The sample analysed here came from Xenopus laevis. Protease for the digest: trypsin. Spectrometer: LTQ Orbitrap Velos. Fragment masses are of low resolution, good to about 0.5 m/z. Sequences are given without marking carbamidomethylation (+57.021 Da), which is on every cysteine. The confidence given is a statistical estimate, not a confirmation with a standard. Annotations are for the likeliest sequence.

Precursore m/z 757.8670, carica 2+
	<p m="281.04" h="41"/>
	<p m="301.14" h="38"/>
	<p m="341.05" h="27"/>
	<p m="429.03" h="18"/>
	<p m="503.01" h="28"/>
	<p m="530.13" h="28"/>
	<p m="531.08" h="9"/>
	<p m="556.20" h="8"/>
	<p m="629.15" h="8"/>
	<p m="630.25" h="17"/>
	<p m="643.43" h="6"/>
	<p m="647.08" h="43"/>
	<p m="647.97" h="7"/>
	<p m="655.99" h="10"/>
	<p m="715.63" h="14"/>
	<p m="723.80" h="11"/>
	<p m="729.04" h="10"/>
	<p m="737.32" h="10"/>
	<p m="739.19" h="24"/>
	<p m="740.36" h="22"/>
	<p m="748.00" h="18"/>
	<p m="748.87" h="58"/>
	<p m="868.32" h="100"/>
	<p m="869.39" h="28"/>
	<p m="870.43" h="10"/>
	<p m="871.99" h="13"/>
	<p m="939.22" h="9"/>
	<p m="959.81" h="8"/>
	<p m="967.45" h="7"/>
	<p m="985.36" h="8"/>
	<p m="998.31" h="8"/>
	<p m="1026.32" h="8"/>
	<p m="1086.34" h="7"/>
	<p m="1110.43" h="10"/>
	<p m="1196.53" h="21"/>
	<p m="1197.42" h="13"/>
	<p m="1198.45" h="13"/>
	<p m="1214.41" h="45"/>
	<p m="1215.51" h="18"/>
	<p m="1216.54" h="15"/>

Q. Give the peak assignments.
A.
y3: 301.14
y4: 429.03
y5: 530.13
y5 iso1: 531.08
y11^2+: 556.20
b7-H2O: 629.15
b7: 647.08
b7 iso1: 647.97
precursor-H2O^2+: 748.87
y8: 868.32
y8 iso1: 869.39
b10-H2O: 967.45
b10: 985.36
b11: 1086.34
y11: 1110.43
b12: 1214.41
b12 iso1: 1215.51

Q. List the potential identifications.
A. MADSGGQPQITQPGK - 99%